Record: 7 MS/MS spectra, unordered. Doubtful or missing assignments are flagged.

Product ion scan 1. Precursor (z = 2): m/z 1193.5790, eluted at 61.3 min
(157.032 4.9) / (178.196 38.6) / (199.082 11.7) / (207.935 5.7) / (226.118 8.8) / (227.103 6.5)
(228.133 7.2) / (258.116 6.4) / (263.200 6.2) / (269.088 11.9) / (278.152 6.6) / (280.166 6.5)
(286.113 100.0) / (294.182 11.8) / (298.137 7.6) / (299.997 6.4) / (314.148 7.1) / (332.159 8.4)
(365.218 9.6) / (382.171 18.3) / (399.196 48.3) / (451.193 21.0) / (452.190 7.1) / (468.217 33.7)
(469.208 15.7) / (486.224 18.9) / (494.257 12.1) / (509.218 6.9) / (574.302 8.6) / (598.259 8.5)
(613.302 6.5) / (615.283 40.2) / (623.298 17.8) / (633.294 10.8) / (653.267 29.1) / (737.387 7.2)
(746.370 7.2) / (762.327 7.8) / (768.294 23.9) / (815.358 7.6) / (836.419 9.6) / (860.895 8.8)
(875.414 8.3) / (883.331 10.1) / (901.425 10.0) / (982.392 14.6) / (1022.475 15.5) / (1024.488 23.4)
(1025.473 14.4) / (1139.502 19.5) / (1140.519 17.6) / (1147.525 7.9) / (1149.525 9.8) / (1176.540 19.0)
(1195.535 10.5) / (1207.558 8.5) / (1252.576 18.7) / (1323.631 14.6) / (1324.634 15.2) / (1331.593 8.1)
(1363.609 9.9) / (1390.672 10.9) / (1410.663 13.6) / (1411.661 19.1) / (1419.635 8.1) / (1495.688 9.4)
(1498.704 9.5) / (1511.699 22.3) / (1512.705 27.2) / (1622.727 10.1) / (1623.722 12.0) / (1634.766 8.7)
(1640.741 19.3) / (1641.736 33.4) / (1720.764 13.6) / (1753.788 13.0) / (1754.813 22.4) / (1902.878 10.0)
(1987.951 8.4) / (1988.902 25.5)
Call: (+57.02)-NNLSFIETSALDSTNVEEAFK - 75%
Marked peaks: 286.113 -> b2, 399.196 -> b3, 615.283 -> b5-H2O, 468.217 -> b4-H2O, 1641.736 -> y15 iso1, 1512.705 -> y14 iso1, 1024.488 -> y9, 1511.699 -> y14, 1139.502 -> y10, 1640.741 -> y15, 1411.661 -> y13 iso1, 486.224 -> b4, 1252.576 -> y11, 382.171 -> b3-NH3, 623.298 -> y5, 469.208 -> b4-NH3, 1324.634 -> y12 iso1, 1323.631 -> y12, 1410.663 -> y13, 494.257 -> y4, 1623.722 -> y15-NH3, 269.088 -> b2-NH3, 294.182 -> y2, 633.294 -> b5, 1622.727 -> y15-H2O, 836.419 -> y7, 365.218 -> y3, 1987.951 -> y18, 875.414 -> b7, 228.133 -> int NL, 746.370 -> b6, 258.116 -> a2

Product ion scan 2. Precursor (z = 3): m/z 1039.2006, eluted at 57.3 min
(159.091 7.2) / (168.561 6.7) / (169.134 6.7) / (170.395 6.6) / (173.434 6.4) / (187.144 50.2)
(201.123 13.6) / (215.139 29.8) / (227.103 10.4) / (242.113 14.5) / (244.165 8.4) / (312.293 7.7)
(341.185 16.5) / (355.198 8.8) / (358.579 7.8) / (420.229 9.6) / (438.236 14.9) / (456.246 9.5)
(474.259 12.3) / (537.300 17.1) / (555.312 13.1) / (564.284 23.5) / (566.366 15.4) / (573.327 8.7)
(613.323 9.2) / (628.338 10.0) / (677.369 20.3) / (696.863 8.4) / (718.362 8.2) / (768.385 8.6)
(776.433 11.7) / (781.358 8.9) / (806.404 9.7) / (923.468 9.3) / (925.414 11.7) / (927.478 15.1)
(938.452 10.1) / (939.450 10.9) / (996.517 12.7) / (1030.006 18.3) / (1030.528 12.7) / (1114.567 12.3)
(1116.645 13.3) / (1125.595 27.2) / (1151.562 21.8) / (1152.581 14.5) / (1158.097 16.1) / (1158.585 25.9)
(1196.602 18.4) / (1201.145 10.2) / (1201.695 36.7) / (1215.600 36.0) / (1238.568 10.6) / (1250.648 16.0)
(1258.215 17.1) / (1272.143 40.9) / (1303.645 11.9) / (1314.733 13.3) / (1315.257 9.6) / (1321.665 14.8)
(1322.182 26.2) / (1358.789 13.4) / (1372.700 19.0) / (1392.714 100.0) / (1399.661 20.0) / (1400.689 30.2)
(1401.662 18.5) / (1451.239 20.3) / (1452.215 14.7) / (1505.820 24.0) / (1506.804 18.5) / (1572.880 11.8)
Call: TLTGTVIDSGDGVTH(+57.02)VIPVAEGYVIGSC(+57.02)IK - 45% or TLTGTVIDSGD(+57.02)GVTHVIPVAEGYVIGSC(+57.02)IK - 25%
Marked peaks, assuming the first: 1392.714 -> y13, 187.144 -> a2, 1272.143 -> y24++, 1215.600 -> y23++, 1400.689 -> y27++, 215.139 -> b2, 1505.820 -> y14, 564.284 -> y5, 1451.239 -> y28++, 677.369 -> y6, 1196.602 -> y11, 1158.097 -> y22++, 927.478 -> b10-H2O, 1321.665 -> y25++, 201.123 -> int TV, 555.312 -> b6-H2O, 996.517 -> y9, 1114.567 -> y21++, 474.259 -> b5, 776.433 -> y7, 420.229 -> y3, 456.246 -> b5-H2O, 355.198 -> b4-H2O, 573.327 -> b6, 696.863 -> y13++

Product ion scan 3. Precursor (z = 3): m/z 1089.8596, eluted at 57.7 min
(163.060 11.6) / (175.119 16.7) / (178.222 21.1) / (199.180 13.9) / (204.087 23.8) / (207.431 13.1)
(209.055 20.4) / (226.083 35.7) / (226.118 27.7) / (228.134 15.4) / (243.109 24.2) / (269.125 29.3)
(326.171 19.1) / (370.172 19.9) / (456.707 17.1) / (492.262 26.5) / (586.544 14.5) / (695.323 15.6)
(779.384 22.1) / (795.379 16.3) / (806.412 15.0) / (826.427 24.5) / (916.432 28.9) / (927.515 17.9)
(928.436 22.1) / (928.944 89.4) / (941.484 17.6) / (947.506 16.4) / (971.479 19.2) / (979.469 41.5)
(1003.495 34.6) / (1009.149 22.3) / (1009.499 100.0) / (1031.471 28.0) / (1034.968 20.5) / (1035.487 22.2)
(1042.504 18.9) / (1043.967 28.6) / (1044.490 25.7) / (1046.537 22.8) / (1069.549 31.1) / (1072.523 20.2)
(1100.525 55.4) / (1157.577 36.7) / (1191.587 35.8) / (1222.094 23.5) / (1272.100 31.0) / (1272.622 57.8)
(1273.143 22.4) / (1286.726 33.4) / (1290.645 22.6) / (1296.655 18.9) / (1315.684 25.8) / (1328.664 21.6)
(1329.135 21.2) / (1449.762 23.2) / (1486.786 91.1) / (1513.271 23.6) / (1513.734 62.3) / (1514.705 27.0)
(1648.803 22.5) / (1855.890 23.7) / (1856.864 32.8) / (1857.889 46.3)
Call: NQPGNTLTEILETPATAQQ(+0.98)EVDHATDMVSR - 45% or NQPGNTLTEILETPATAQ(+0.98)QEVDHATDMVSR - 40%
Marked peaks, assuming the first: 928.944 -> y17++, 1100.525 -> y20++, 979.469 -> y18++, 226.083 -> b2-NH3, 1856.864 -> y17, 1272.100 -> y23++, 269.125 -> int PGN, 916.432 -> y8, 1043.967 -> y19++, 1031.471 -> y9, 492.262 -> y4, 826.427 -> b8, 243.109 -> b2, 1513.271 -> y28++, 1035.487 -> y19-NH3++, 779.384 -> y7, 1328.664 -> y24++, 1034.968 -> y19-H2O++, 175.119 -> y1

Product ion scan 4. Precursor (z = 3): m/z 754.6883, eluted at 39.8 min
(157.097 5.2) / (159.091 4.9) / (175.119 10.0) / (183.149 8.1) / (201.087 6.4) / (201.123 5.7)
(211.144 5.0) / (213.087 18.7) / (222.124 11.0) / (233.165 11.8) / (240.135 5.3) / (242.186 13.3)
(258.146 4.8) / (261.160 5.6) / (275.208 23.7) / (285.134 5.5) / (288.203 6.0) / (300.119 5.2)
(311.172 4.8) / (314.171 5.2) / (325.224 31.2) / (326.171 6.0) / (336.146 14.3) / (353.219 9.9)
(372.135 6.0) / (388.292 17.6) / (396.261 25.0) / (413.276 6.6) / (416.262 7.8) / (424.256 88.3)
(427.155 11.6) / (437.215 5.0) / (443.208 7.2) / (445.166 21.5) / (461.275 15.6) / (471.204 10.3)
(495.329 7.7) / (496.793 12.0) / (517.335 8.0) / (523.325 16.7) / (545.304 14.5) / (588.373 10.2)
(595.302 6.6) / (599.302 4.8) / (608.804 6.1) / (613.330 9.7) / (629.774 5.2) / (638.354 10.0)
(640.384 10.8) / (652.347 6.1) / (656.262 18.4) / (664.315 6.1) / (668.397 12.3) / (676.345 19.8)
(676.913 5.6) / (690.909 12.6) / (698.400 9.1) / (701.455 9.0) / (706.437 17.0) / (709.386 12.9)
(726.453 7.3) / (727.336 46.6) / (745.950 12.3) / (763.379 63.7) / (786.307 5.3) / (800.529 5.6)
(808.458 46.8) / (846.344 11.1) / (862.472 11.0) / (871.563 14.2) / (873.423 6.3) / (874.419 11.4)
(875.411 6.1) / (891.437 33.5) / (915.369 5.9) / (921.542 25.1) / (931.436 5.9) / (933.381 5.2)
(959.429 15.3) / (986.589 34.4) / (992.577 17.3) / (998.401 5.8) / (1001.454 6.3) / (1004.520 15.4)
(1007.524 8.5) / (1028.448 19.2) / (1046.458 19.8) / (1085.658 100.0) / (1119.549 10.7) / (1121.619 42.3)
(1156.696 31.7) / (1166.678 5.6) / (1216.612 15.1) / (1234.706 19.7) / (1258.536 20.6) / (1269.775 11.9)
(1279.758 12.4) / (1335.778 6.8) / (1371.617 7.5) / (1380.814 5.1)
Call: IFC(+71.04)C(+57.02)HGGLSPDLQSMEQIR - 70%
Marked peaks: 763.379 -> y6, 891.437 -> y7, 1258.536 -> b11, 1046.458 -> b9, 676.345 -> y5, 1028.448 -> b9-H2O, 1004.520 -> y8, 959.429 -> b8, 1216.612 -> y10, 545.304 -> y4, 233.165 -> a2, 874.419 -> y7-NH3, 846.344 -> b7, 1119.549 -> y9, 175.119 -> y1, 416.262 -> y3, 1371.617 -> b12, 1001.454 -> y17++, 873.423 -> y7-H2O, 608.804 -> y10++, 326.171 -> int PDL, 288.203 -> y2, 261.160 -> b2, 240.135 -> int GLS-H2O, 629.774 -> b11++, 300.119 -> int SPD, 437.215 -> y7-H2O++, 258.146 -> int GLS

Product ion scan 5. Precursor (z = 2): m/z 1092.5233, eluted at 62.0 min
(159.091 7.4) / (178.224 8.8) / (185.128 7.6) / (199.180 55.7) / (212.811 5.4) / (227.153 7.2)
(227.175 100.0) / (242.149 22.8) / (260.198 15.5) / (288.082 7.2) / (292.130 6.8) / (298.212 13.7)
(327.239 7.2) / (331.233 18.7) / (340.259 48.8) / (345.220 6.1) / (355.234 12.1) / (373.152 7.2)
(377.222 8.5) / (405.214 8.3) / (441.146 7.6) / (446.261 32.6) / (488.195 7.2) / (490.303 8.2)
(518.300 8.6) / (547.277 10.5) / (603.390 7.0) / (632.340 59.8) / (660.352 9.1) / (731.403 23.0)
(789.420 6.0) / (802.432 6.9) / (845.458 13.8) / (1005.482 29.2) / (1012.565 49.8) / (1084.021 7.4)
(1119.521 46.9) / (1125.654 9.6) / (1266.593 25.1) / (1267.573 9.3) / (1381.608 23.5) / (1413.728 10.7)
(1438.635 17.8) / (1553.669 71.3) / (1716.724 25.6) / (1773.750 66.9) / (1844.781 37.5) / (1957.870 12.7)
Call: LLLAGYDD(+57.02)FNC(+57.02)NVWDALK - 45% or LLLAGYD(+57.02)DFNC(+57.02)NVWDALK - 30%
Marked peaks, assuming the first: 227.175 -> b2, 1553.669 -> y12, 1773.750 -> y14, 632.340 -> y5, 199.180 -> a2, 340.259 -> b3, 1119.521 -> y9, 1844.781 -> y15, 446.261 -> y4, 1005.482 -> y8, 1716.724 -> y13, 1266.593 -> y10, 731.403 -> y6, 242.149 -> int LAG, 331.233 -> y3, 1438.635 -> y11, 260.198 -> y2, 845.458 -> y7, 298.212 -> int LLA, 1957.870 -> y16, 355.234 -> int LLAG, 405.214 -> int LAGY, 185.128 -> int LA, 159.091 -> imm. W, 1084.021 -> parent-NH3++, 288.082 -> int DD(+57.02), 373.152 -> int WDA, 292.130 -> int AGY

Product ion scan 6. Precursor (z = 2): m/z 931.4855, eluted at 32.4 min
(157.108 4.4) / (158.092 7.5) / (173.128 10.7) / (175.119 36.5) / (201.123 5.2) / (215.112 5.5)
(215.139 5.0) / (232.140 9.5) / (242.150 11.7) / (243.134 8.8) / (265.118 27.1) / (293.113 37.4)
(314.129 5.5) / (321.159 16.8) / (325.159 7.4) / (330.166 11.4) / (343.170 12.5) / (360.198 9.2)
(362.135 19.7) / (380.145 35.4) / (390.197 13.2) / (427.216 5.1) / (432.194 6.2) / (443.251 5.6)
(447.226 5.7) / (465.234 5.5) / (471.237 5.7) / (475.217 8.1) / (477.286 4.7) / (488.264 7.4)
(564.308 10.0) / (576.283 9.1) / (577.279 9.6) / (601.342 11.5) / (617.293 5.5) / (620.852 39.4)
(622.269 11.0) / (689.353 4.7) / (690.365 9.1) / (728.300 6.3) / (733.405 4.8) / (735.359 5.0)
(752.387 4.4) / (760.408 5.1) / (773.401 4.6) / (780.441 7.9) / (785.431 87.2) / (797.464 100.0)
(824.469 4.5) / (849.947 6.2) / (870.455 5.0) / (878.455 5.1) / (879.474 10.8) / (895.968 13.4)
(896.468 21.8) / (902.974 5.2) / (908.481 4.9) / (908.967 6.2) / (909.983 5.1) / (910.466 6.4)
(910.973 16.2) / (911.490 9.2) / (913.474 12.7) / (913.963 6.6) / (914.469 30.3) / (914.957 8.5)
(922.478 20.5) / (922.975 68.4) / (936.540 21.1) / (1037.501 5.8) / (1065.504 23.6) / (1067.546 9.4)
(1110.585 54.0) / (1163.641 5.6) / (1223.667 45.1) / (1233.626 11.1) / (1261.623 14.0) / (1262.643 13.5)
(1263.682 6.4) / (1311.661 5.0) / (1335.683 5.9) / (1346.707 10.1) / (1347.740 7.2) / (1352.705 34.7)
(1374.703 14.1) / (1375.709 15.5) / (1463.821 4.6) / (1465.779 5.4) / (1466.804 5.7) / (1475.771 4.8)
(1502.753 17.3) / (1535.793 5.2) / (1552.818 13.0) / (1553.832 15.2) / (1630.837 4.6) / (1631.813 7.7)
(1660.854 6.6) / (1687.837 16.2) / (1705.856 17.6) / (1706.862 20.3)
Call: YESLELC(+57.02)R(+14.02)PVLQQGR - 90%
Monoisotopic mass: 1860.9516 Da
Marked peaks: 797.464 -> y7, 785.431 -> y13++, 922.975 -> parent-NH3++, 1110.585 -> y9-NH3, 1223.667 -> y10-NH3, 620.852 -> y10++, 293.113 -> b2, 175.119 -> y1, 380.145 -> b3, 1352.705 -> y11-NH3, 265.118 -> a2, 1065.504 -> b8, 922.478 -> parent-H2O++, 362.135 -> b3-H2O, 1502.753 -> b12, 1687.837 -> b14, 1375.709 -> b11 iso1, 1553.832 -> y13-NH3 iso1, 1374.703 -> b11, 1261.623 -> b10, 1552.818 -> y13-NH3, 343.170 -> y3-NH3, 242.150 -> int LQ, 601.342 -> y5, 330.166 -> int ESL, 1233.626 -> a10, 622.269 -> b5, 173.128 -> int SL-CO, 1346.707 -> a11, 564.308 -> y9++, 232.140 -> y2, 360.198 -> y3, 243.134 -> int LE, 475.217 -> b4-H2O, 780.441 -> y7-NH3, 158.092 -> y1-NH3, 488.264 -> y4, 849.947 -> y14++, 1037.501 -> a8, 471.237 -> y4-NH3, 443.251 -> int SLEL, 215.112 -> y2-NH3, 1465.779 -> y12-NH3, 201.123 -> int SL, 735.359 -> b6, 215.139 -> int LE-CO, 733.405 -> y12-NH3++, 1630.837 -> b13, 157.108 -> y1-H2O

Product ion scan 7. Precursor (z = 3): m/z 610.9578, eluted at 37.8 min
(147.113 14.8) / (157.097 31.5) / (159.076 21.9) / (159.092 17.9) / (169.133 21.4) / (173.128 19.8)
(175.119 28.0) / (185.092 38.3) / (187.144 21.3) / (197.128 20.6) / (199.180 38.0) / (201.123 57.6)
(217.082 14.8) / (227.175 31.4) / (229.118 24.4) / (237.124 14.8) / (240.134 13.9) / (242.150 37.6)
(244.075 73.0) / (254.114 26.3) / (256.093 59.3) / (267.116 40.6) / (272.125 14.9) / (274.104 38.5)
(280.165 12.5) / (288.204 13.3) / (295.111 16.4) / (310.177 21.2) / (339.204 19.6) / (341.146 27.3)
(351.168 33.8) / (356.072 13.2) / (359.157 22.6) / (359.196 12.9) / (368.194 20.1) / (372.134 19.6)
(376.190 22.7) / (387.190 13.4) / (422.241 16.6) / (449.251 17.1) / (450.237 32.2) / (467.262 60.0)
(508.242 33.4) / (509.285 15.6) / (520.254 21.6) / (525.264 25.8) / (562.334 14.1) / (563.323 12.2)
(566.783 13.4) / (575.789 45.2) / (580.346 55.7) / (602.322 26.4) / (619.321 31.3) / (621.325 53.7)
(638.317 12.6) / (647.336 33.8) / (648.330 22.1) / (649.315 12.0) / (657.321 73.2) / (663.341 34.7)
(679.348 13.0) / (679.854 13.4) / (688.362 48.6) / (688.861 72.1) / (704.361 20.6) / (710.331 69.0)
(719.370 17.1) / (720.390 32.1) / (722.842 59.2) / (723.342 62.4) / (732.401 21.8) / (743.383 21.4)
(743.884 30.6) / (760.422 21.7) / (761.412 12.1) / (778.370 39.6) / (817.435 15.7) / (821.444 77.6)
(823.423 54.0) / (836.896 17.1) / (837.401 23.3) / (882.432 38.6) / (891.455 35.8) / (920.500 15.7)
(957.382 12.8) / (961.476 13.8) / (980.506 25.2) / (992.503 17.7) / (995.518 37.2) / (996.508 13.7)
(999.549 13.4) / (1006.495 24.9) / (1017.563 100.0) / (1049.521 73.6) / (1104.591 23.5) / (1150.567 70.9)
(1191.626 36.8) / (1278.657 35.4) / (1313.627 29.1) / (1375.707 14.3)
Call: GTDIMYTGTLDC(+57.02)WR(+14.02)K - 65% or GTDIMYTGTLD(+14.02)C(+57.02)WRK - 20%
Marked peaks, assuming the first: 1049.521 -> y8, 657.321 -> y10++, 1150.567 -> y9, 723.342 -> y11++ iso1, 256.093 -> b3-H2O, 722.842 -> y11++, 575.789 -> y9++, 778.370 -> y5, 274.104 -> b3, 891.455 -> y6, 663.341 -> y4, 1313.627 -> y10, 525.264 -> y8++, 837.401 -> y13++ iso1, 159.076 -> b2, 159.092 -> imm. W, 992.503 -> y7, 836.896 -> y13++, 147.113 -> y1, 387.190 -> b4, 566.783 -> y9-H2O++, 359.196 -> a4

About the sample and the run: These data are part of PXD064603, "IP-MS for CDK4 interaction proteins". The biological material was derived from Homo sapiens. Digestion was done with trypsin. Instrument: Orbitrap Fusion Lumos; fragmentation: HCD.